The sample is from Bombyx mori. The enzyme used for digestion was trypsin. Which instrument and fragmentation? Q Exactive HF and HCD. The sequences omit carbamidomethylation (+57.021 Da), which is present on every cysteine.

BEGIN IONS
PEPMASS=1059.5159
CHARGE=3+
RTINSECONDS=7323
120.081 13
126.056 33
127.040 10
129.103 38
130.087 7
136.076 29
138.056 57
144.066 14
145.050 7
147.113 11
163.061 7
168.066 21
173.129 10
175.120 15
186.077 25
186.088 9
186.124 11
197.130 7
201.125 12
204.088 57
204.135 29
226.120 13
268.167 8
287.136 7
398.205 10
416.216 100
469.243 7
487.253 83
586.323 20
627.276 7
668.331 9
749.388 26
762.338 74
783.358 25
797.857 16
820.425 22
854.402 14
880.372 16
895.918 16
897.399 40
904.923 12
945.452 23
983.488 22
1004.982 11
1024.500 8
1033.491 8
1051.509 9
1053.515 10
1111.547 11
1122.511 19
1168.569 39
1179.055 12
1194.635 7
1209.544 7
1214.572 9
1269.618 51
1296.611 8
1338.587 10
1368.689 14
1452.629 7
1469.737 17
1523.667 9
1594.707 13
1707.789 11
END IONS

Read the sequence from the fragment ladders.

The precursor at m/z 1059.5159, charge 3+, has a neutral mass of 3175.526 Da.

Here is the y series, read from the C-terminus and starting from water plus a proton (19.018):
y1 147.113: +128.095 = K
y2 204.135: +57.022 = G
y4 416.216: +212.081 = a mass that would fit D + P
y5 487.253: +71.037 = A
y6 586.323: +99.070 = V
y7 749.388: +163.065 = Y
y8 820.425: +71.037 = A
y9 983.488: +163.063 = Y
y10 1111.547: +128.059 = Q
y11 1168.569: +57.022 = G
y12 1269.618: +101.049 = T
y13 1368.689: +99.071 = V
y14 1469.737: +101.048 = T
Last y -> MH+ (whole peptide): 1706.80 = a gap, left open

Series: b; read from: N-terminus; start: a proton (1.007):
b(n) 668.331: +667.324 = a gap, left open
b(n) 783.358: +115.027 = D
b(n) 897.399: +114.041 = N
b(n) 1122.511: +225.112 = a mass that would fit P + Q
b(n) 1209.544: +87.033 = S
b(n) 1338.587: +129.043 = E
b(n) 1452.629: +114.042 = N
b(n) 1523.667: +71.038 = A
b(n) 1594.707: +71.040 = A
b(n) 1707.789: +113.082 = L/I

The steps fix [667.324]DN[225.112]SENAALTVTGQYAYVA[212.081]GK, where a mass stands for residues that they leave open. Any L could be I.

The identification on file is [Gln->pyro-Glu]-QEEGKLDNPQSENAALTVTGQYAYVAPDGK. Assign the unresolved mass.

667.324 = [Gln->pyro-Glu]-QEEGKL (calculated 667.318)
225.112 = PQ (calculated 225.111)
212.081 = PD (calculated 212.080)
The whole peptide comes to 3175.495 Da, against 3175.526 measured.

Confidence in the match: 99%
Assigned peaks: 129.10: y1-H2O+, 130.09: y1-NH3+, 136.08: Y immonium, 147.11: y1+, 173.13: internal TV-CO, 186.09: internal NA, 186.12: y2-H2O+, 201.13: internal TV, 204.14: y2+, 226.12: internal PQ, 268.17: internal VAP, 287.14: internal TGQ, 398.21: y4-H2O+, 416.22: y4+, 469.24: y5-H2O+, 487.25: y5+, 586.32: y6+, 627.28: internal PQSENA, 668.33: b6+, 749.39: y7+, 762.34: b14++, 783.36: b7+, 797.86: b15++, 820.43: y8+, 854.40: b16++, 880.37: b8-NH3+, 895.92: b17-H2O++, 897.40: b8+, 904.92: b17++, 945.45: b18-H2O++, 983.49: y9+, 1004.98: b19++, 1033.49: b20++, 1053.52: parent-H2O+++, 1111.55: y10+, 1122.51: b10+, 1168.57: y11+, 1179.06: b22++, 1209.54: b11+, 1214.57: b23++, 1269.62: y12+, 1338.59: b12+, 1368.69: y13+, 1452.63: b13+, 1469.74: y14+, 1523.67: b14+, 1594.71: b15+, 1707.79: b16+